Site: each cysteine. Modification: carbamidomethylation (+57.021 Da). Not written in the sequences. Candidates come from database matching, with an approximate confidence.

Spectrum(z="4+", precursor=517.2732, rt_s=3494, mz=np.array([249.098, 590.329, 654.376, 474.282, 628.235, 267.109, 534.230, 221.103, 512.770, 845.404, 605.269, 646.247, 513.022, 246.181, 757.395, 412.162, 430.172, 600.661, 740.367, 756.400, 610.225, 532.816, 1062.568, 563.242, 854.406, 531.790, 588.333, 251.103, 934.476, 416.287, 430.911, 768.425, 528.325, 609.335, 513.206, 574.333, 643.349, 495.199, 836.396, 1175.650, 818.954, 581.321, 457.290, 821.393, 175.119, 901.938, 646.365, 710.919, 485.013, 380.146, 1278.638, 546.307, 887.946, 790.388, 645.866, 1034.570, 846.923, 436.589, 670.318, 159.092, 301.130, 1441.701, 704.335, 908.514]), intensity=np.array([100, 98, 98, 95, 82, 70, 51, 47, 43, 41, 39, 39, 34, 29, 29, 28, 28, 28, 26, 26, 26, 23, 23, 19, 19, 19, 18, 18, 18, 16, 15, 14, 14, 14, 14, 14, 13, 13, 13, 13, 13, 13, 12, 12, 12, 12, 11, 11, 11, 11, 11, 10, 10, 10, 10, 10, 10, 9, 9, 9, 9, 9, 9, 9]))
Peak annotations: {"y2": 246.181, "b2-H2O": 249.098, "b2": 267.109, "int. HY": 301.130, "int. YTD": 380.146, "b3-H2O": 412.162, "y4": 416.287, "b3": 430.172, "y11 3+": 436.589, "y12 3+": 474.282, "y16 4+": 485.013, "prec-H2O 4+": 512.770, "prec-NH3 4+": 513.022, "b4-H2O": 513.206, "y9 2+": 532.816, "y14 3+": 546.307, "y10-H2O 2+": 581.321, "y10 2+": 590.329, "y15 3+": 600.661, "b5-H2O": 628.235, "y11-NH3 2+": 645.866, "b5": 646.247, "y11-NH3 2+ M+1": 646.365, "y11 2+": 654.376, "y12 2+": 710.919, "y13 2+": 768.425, "y14 2+": 818.954, "b14-H2O 2+": 845.404, "b14 2+": 854.406, "b15-H2O 2+": 901.938}
Candidate sequences:
1) EHYTDLKDRPFFTGLVK | 0.99
Modified residues: none; Calculated mass: 2065.0633 Da; Mass error: +0.2 ppm; Intensity explained: 63%; Bond coverage: 11 of 16; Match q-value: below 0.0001; Neutral mass: 2065.064 Da

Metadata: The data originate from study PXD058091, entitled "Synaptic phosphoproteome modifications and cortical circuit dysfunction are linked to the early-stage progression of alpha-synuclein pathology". Origin (species): Mus musculus. Sample details: strain: C57; material: sensorimotor cortex homogenate; treatment: alpha-synuclein preformed fibrils; time: 3 months post-injection; extract: phosphopeptide enrichment (PolyMAC). Digested with trypsin. Precursors were fragmented using HCD; instrument: Orbitrap Fusion Lumos.